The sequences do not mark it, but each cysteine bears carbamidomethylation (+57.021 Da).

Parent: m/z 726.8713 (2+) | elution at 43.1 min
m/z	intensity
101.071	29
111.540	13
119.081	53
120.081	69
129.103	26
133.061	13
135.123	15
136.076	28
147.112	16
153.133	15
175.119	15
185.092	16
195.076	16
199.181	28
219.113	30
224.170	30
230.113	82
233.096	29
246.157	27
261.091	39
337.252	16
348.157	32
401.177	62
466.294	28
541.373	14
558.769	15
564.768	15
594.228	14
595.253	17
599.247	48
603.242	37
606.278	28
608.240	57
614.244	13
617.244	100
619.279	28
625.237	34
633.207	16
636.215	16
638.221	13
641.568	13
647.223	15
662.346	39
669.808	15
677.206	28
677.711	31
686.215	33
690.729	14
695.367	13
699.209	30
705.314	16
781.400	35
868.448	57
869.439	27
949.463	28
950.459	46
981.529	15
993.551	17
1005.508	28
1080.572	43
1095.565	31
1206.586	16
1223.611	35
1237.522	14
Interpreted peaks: 101.071 = imm Q, 135.123 = y1-H2O+, 153.133 = y1+, 224.170 = y2+, 230.113 = b2+, 337.252 = y3+, 466.294 = y4+, 868.448 = y7+, 981.529 = y8+, 1095.565 = y9+, 1206.586 = y10-NH3+
Top hit: TQQNLSWEEIAK(+6), 99%
Calculated mass: 1451.7352 Da
Intensity explained: 18%
Protein match: 2-methoxy-6-polyprenyl-1,4-benzoquinol methylase, mitochondrial (Coq5, Q9CXI0)
Position in protein: 142-153
Organism: Mus musculus
Order not fixed by the main ion series: T1-Q2, S6-E8

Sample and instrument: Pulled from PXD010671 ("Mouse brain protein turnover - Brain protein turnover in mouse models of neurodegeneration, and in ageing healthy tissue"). Material from Mus musculus was analysed. Conditions of this sample: medium: heavy lysine (13C6-lysine) diet. Proteins were digested with trypsin. Precursors were fragmented using HCD; instrument: Q Exactive.